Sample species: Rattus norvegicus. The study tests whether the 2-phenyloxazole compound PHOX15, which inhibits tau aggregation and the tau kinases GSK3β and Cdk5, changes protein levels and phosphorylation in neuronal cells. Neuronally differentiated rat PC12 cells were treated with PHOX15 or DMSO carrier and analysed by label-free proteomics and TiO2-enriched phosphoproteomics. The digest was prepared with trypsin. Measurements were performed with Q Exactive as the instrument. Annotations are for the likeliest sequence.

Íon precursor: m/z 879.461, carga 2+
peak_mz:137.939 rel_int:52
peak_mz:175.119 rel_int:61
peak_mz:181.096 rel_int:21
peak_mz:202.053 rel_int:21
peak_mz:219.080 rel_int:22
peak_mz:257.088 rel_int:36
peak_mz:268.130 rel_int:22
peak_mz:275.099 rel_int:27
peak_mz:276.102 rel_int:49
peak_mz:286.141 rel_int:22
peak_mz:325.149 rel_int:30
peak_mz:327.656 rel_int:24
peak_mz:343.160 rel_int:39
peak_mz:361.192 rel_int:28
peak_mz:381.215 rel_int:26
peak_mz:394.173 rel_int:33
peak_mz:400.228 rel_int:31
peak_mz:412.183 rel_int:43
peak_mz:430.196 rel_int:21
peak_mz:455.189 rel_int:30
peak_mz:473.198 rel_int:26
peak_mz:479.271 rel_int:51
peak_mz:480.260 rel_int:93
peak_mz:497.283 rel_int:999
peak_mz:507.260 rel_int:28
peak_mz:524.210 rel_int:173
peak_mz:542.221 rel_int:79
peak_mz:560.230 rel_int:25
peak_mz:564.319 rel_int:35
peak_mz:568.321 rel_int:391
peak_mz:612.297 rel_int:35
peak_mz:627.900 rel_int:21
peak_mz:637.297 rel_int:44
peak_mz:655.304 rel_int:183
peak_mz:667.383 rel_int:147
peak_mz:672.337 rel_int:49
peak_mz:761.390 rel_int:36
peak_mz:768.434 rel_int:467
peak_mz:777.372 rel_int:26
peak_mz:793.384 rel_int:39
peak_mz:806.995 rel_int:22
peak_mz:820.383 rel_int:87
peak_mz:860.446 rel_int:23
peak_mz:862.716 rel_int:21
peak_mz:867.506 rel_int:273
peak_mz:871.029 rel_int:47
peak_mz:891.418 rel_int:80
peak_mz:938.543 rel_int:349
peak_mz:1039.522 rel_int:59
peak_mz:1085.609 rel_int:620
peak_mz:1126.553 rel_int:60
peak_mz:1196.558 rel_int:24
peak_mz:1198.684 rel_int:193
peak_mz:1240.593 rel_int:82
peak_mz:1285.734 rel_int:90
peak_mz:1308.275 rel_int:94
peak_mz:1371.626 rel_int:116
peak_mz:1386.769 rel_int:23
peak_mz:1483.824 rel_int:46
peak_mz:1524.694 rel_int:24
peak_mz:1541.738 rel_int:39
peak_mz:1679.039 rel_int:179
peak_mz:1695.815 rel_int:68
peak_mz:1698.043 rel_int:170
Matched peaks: y1 at 175.119, y4 at 400.228, y5 at 497.283, y6 at 568.321, y7 at 667.383, y8 at 768.434, y9 at 867.506, y10 at 938.543, y11 at 1085.609, y12 at 1198.684, y13 at 1285.734, y14 at 1386.769, y15 at 1483.824, b3 at 275.099, b5 at 473.198, b6 at 560.230, b8 at 820.383, b9 at 891.418, y5-17 at 480.260, b3-18 at 257.088, b5-18 at 455.189, b6-18 at 542.221, b7-18 at 655.304, internal PTS-18 at 268.130, internal PTS at 286.141, internal SGPT at 343.160
Ranking:
#1 [+43.0058]-SSGPTSLFAVTVAPPGAR (0.85)
PTMs: carbamylation on the N-terminus
Molecular formula: C77H124N22O25
Calculated mass: 1756.9108 Da
Intensity explained: 70%
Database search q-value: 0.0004
Protein match: Heterogeneous nuclear ribonucleoprotein U (Hnrnpu, Q6IMY8)
Organism: Rattus norvegicus
Residues the ladder does not order: S1-G3, P15-A17